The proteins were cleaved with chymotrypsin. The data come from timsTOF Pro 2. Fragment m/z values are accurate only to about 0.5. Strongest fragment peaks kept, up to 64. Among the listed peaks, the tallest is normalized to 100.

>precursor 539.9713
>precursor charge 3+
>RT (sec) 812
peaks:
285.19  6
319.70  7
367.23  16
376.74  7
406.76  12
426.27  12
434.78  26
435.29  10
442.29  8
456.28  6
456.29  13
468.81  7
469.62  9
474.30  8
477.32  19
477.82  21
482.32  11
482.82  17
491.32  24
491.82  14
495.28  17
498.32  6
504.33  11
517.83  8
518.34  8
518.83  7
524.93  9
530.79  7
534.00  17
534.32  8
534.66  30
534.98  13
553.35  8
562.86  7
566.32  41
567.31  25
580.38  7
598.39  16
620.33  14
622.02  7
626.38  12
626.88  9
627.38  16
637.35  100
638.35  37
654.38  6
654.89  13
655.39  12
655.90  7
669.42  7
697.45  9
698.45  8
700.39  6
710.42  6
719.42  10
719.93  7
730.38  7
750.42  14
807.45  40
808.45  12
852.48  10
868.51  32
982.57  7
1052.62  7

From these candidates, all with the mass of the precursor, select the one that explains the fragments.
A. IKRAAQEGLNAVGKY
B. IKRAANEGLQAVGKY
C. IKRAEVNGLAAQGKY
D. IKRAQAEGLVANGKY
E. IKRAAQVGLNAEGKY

IKRAEVNGLAAQGKY, listed as C. In terms of matched b and y ions, the counts are 4 for A, 7 for B, 15 for C, 5 for D and 6 for E.

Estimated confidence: 99%
Peaks accounted for: 367.23 y3, 495.28 y4, 566.32 y5, 637.35 y6, 750.42 y7, 807.45 y8, 598.39 b5, 697.45 b6, 868.51 b8, 434.78 b8^2, 491.32 b9^2, 1052.62 b10, 626.38 b12^2, 654.89 b13^2, 620.33 y6-NH3, 580.38 b5-H2O, 482.32 b9-H2O^2, 517.83 b10-H2O^2, 553.35 b11-H2O^2, 669.42 a6, 534.00 prec-H2O^3, 638.35 y6 13C, 808.45 y8 13C